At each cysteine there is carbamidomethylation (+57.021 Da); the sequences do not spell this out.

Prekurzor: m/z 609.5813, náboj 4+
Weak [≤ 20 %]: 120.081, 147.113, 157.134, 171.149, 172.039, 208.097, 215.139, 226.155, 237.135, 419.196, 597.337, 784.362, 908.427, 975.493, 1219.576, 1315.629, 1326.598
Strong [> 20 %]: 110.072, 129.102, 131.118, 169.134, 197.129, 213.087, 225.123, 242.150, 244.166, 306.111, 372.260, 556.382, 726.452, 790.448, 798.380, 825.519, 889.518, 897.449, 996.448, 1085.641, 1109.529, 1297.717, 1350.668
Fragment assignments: 110.07 -> imm(H) | 129.10 -> y1-H2O | 147.11 -> y1 | 169.13 -> VP-CO internal | 197.13 -> VP internal | 213.09 -> PD internal | 225.12 -> b2-NH3 | 226.16 -> y2-H2O | 237.14 -> HV internal | 242.15 -> b2 | 244.17 -> y2 | 306.11 -> SM(ox)A internal | 372.26 -> y3 | 419.20 -> SM(ox)AI internal | 556.38 -> y5 | 726.45 -> y7-CH4SO | 790.45 -> y7 | 825.52 -> y8-CH4SO | 889.52 -> y8 | 1085.64 -> y10 | 1297.72 -> y12 | 1350.67 -> b12
Suggested sequence: LQLAM(ox)ESIHVPDPVVSM(ox)AIKPK
Chance of being right: 70%
Other possibilities: LQLSMESIHVPDPVVSMSIKPK, 20%
Different peptides fit this precursor.
Neutral mass: 2434.296 Da

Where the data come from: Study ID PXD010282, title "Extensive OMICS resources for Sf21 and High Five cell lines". Organisms in this study: Spodoptera frugiperda and Trichoplusia ni. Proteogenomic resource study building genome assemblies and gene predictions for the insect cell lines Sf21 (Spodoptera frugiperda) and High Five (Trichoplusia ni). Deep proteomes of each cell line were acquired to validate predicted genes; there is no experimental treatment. Recorded for this sample: strain: Sf21; material: cells; extract: tryptic peptides, high pH reversed-phase prefractionated; method: MaxQuant Andromeda peak list, HCD FTMS. The digesting enzyme was trypsin. The software merged each recognised isotope cluster into one peak at charge 1.